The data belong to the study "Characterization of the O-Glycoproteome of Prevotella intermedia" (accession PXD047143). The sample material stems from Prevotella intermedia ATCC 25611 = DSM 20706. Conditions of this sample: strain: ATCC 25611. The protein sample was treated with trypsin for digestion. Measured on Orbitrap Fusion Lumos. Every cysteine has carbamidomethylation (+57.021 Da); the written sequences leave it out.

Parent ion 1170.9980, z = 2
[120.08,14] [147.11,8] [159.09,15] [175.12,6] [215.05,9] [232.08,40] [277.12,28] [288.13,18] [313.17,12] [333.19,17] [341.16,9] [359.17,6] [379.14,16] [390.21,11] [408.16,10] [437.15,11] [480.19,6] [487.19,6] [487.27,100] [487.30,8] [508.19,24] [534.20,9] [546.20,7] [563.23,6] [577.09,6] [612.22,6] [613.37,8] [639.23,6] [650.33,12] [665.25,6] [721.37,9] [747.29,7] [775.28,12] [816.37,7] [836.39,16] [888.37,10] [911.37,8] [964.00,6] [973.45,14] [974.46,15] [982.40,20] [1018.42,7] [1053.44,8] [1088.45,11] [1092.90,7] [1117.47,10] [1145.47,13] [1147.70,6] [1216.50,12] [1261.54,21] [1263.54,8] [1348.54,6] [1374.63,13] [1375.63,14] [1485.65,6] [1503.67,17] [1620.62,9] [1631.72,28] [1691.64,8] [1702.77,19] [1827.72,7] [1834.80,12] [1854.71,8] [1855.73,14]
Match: ACFEMAGAEICQHDAYPGWK, 0.99
Calculated mass: 2339.9762 Da
Mass error: +2.2 ppm
Intensity explained: 66%
Cleavages seen: 16 of 19
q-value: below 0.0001
Measured neutral mass: 2339.981 Da
Matched peaks: 120.08 -> Imm-F, 147.11 -> y1, 159.09 -> Imm-W, 232.08 -> b2, 277.12 -> internal-FE, 333.19 -> y2, 341.16 -> internal-PGW, 379.14 -> b3, 390.21 -> y3, 408.16 -> internal-FEM, 437.15 -> internal-CFE, 480.19 -> a4, 487.19 -> internal-HDAY, 487.27 -> y4, 508.19 -> b4, 639.23 -> b5, 650.33 -> y5, 721.37 -> y6, 816.37 -> y14++, 836.39 -> y7, 973.45 -> y8, 974.46 -> y8 M+1, 1261.54 -> y10, 1374.63 -> y11, 1375.63 -> y11 M+1, 1485.65 -> y12-H2O, 1503.67 -> y12, 1620.62 -> b14, 1631.72 -> y14, 1702.77 -> y15, 1854.71 -> b16, 1855.73 -> b16 M+1